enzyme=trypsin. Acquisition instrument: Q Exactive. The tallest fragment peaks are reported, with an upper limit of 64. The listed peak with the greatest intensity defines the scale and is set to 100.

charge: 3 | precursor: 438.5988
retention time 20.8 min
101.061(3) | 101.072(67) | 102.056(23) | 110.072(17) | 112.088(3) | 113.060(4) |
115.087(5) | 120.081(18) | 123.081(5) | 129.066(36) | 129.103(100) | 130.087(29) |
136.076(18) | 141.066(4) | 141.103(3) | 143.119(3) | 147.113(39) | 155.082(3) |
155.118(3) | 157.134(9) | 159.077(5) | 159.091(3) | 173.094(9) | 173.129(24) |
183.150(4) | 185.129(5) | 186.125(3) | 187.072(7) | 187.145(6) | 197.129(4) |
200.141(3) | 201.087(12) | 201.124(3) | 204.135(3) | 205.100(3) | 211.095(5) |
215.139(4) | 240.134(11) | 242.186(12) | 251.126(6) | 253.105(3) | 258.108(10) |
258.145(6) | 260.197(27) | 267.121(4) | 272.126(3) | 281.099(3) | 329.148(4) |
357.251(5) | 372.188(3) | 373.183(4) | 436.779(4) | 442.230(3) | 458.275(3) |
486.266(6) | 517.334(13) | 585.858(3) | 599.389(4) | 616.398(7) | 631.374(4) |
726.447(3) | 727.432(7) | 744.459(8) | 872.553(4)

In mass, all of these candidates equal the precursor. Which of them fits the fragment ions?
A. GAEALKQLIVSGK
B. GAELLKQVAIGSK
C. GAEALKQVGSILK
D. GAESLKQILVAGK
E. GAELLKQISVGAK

Choose C, GAEALKQVGSILK. Counting the matched b and y ions gives 10 for A, 3 for B, 12 for C, 4 for D and 3 for E.

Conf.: very high
Fragment matches: 101.072 (a2+), 102.056 (E immonium), 129.066 (b2+), 129.103 (y1-H2O+), 130.087 (y1-NH3+), 147.113 (y1+), 157.134 (int(AL-CO)), 173.094 (int(AE-CO)), 173.129 (int(SI-CO)), 185.129 (int(AL)), 187.145 (y3++), 201.087 (int(AE)), 201.124 (int(SI)), 240.134 (int(GSI-H2O)), 242.186 (y2-H2O+), 258.108 (b3+), 258.145 (int(GSI)), 260.197 (y2+), 272.126 (int(AEA)), 329.148 (b4+), 372.188 (int(QVGS)), 436.779 (y8++), 442.230 (b5+), 517.334 (y5+), 616.398 (y6+), 726.447 (y7-H2O+), 727.432 (y7-NH3+), 744.459 (y7+), 872.553 (y8+)